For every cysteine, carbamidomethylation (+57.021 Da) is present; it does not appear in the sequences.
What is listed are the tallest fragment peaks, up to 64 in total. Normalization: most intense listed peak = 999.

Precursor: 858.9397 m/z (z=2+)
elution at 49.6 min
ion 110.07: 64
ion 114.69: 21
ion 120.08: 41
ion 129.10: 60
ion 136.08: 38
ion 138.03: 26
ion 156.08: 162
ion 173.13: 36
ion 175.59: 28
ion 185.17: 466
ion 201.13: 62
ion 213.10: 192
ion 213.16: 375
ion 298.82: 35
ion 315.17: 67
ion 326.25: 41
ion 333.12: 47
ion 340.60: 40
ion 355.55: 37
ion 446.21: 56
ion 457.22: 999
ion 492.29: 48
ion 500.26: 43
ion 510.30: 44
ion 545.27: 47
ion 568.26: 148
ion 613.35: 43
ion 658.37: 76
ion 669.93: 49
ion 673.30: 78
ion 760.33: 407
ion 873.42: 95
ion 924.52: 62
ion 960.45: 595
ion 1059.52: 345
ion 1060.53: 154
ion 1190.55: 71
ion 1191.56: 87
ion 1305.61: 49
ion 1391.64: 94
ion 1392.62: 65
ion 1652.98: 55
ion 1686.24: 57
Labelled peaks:
  156.08 y1
  213.10 y2
  457.22 y4
  673.30 y6
  760.33 y7
  873.42 y8
  960.45 y9
  1059.52 y10
  1190.55 y11
  1391.64 y13
  213.16 b2
  326.25 b3
  658.37 b6
  568.26 y5-H2O
  510.30 b5-NH3
  185.17 a2
  173.13 internal-LS-CO
  201.13 internal-LS
  333.12 internal-SNM
  446.21 internal-LSNM
  110.07 immonium H
  120.08 immonium F
Plausible peptides:
- VILSNMVSISSEPFGH (99%)
Mods: none; Molecular formula: C76H121N19O24S; Calculated monoisotopic mass: 1715.8553 Da; Organism: Homo sapiens; Neutral mass: 1715.865 Da; Residues whose order the peaks leave open: V1-I2, S4-N5, S11-E12, P13-F14

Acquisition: The biological material was derived from Homo sapiens. Fragmentation technique: HCD.